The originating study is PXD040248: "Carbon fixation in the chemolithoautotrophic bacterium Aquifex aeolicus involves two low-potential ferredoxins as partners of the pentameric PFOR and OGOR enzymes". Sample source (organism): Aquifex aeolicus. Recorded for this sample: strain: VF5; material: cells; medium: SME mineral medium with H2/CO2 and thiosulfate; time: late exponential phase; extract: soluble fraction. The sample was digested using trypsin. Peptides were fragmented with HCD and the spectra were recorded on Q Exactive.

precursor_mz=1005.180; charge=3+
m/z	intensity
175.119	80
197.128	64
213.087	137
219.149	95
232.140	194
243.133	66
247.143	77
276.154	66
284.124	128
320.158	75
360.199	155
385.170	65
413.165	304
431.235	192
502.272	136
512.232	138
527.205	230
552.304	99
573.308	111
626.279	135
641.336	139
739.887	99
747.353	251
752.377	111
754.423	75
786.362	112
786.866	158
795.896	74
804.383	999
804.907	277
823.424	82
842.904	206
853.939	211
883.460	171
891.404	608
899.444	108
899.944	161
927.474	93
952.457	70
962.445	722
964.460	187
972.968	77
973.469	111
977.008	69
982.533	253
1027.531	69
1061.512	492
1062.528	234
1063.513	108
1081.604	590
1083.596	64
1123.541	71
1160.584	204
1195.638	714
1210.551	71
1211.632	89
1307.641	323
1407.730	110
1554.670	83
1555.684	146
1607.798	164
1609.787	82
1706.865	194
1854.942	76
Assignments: 804.383 [y8] | 962.445 [y10] | 1195.638 [b11] | 891.404 [y9] | 1081.604 [b10] | 1061.512 [y11] | 1307.641 [y13] | 413.165 [internal PDAE] | 982.533 [b9] | 747.353 [y7] | 853.939 [b16^2] | 1160.584 [y12] | 1706.865 [b16] | 232.140 [y2] | 431.235 [y4] | 883.460 [b8] | 1607.798 [b15] | 360.199 [y3] | 641.336 [b6] | 512.232 [internal PDAEV] | 213.087 [internal PD] | 502.272 [y5] | 284.124 [internal PDA] | 573.308 [y6] | 1407.730 [b13] | 739.887 [b14^2] | 219.149 [internal VF-CO] | 927.474 [b17^2] | 175.119 [y1] | 247.143 [internal VF] | 754.423 [b7] | 795.896 [b15-NH3^2] | 977.008 [b18^2] | 243.133 [internal IE]
Peptide call: HYLGGLIEVVNPDAEVFVVASGC[+71.0371]AAAQGR (prob. 0.90)
PTMs: propionamide on C23; Theoretical neutral mass: 3012.5127 Da; Matched intensity: 71%; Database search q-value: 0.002; Species: Aquifex aeolicus